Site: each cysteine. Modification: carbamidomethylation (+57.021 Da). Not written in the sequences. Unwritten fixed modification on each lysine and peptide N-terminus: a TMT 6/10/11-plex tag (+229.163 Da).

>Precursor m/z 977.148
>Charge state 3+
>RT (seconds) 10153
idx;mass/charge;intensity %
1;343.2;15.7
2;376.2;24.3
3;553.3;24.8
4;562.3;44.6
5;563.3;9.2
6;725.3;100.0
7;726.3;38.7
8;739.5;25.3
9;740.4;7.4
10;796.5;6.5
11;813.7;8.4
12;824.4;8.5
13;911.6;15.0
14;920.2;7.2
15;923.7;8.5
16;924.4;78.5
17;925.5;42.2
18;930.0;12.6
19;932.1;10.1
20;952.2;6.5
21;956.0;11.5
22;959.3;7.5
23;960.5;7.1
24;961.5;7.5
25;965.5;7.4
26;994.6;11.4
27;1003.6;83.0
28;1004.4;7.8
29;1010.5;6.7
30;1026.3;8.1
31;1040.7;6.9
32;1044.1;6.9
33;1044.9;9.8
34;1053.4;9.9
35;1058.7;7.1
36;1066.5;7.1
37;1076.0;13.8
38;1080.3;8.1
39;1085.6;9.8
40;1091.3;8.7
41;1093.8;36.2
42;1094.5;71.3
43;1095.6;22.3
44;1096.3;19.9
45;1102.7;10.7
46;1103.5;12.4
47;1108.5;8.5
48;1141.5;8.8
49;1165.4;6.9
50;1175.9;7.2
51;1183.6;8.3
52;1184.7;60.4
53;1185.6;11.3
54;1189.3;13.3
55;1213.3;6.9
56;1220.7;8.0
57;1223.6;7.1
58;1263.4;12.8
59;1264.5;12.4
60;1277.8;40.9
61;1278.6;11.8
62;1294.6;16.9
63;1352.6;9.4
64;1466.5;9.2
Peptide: LPLWGQPSDQNCYDDSVYWK (almost certain)
Chemical formula: C128[13C]8H195N29[15N]2O39S; Calculated monoisotopic mass: 2928.4158 Da; Explained intensity: 65%; Protein's organism: Homo sapiens; Measured neutral mass: 2928.422 Da; Order taken from the database: P2-L3, P7-S8, Q10-C12
Interpreted peaks:
- 343.2: b1
- 376.2: y1
- 553.3: b3
- 562.3: y2
- 563.3: y2 isotope
- 725.3: y3
- 726.3: y3 isotope
- 739.5: b4
- 740.4: b4 isotope
- 796.5: b5
- 813.7: b12++
- 824.4: y4
- 911.6: y12++ or y5
- 924.4: b6
- 925.5: b6 isotope
- 952.2: b14++
- 1003.6: y14++
- 1010.5: b15++
- 1053.4: b16++
- 1093.8: b17-H2O++
- 1103.5: b17++
- 1108.5: b8
- 1141.5: y7
- 1184.7: b18++
- 1189.3: y17++
- 1223.6: b9
- 1277.8: b19++
- 1294.6: y19++

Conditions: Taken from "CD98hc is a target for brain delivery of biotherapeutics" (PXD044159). The sample was prepared from Homo sapiens. Enzyme used for proteolysis: trypsin. How were the spectra acquired? On Orbitrap Fusion, using CID. MS2 resolution: low (0.5 m/z tolerance).